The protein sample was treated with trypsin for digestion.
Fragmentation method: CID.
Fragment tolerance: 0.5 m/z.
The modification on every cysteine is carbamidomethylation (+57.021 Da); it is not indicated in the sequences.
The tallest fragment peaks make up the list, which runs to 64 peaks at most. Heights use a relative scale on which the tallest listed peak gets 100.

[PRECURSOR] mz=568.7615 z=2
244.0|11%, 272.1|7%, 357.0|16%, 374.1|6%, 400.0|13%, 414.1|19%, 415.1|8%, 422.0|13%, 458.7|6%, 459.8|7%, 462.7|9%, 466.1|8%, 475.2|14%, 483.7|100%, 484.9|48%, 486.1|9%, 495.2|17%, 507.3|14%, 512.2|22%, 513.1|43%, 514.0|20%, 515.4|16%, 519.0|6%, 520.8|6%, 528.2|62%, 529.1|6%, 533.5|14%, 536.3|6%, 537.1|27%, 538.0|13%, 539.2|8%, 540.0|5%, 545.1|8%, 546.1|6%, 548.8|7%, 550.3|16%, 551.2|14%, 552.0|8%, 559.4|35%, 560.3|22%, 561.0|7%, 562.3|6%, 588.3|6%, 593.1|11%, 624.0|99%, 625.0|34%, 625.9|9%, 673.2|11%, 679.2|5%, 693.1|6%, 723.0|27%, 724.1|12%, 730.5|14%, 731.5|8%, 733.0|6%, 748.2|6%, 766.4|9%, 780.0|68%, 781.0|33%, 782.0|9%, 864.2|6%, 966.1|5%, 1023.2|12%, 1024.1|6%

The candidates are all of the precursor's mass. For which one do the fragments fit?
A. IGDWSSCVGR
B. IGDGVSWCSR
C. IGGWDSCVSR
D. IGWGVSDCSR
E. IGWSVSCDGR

Candidate D, IGWGVSDCSR. The matched b and y ions number 5 for A, 6 for B, 8 for C, 12 for D and 8 for E.

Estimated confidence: 99%
Annotated peaks: 422.0 y3; 537.1 y4; 624.0 y5; 723.0 y6; 780.0 y7; 966.1 y8; 483.7 y8 2+; 1023.2 y9; 512.2 y9 2+; 357.0 b3; 414.1 b4; 513.1 b5; 244.0 y2-H2O; 519.0 y4-H2O; 559.4 p-H2O 2+; 514.0 b5 13C; 538.0 y4 13C; 625.0 y5 13C; 724.1 y6 13C; 781.0 y7 13C; 1024.1 y9 13C